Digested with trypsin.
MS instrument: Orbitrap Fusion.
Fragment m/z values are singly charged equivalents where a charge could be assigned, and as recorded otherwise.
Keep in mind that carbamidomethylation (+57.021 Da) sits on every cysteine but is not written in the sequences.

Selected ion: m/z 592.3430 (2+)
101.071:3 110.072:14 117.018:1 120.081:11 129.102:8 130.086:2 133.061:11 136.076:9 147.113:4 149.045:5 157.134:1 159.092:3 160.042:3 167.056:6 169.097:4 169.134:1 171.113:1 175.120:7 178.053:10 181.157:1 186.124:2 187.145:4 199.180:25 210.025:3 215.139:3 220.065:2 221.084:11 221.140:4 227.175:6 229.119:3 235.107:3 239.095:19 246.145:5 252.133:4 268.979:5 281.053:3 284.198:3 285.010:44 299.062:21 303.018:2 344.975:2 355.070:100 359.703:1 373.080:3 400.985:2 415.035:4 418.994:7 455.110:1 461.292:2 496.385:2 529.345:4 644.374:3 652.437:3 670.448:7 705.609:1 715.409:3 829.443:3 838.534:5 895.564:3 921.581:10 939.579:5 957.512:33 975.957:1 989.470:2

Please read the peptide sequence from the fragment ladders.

In neutral form, the 2+ precursor at m/z 592.3430 has a mass of 1182.671 Da.

y-ion series, C-terminus onward, starting at 19.018 (water plus a proton):
y1 175.120: +156.102 = R
y ion 529.345: +354.225 = a gap, not read here
y ion 644.374: +115.029 = D
y ion 715.409: +71.035 = A
y ion 829.443: +114.034 = N
y ion 957.512: +128.069 = a gap, perhaps Q, or A + G
From the final y ion to the whole peptide (MH+): 226.17 = maybe L/I + L/I

Take a proton (1.007) as the start and read the b series from the N-terminus:
b2 227.175: +226.168 = maybe L/I + L/I
b3 284.198: +57.023 = G

b 284.198 plus y 829.443 differs from the neutral mass plus two protons by 71.04 = A

That gives {226.168}GANAD{354.225}R; these steps do not settle the rest.

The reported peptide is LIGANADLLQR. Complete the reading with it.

226.168: LI, 226.168 by calculation
354.225: LLQ, 354.227 by calculation
Its calculated mass is 1182.672 Da, and the precursor gives 1182.671.

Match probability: 0.99
Annotation:
Imm-Q	101.071
y1+	175.120
a2+	199.180
b2+	227.175
b3+	284.198
y4+	529.345
y5+	644.374
y6+	715.409
y7+	829.443
y9+	957.512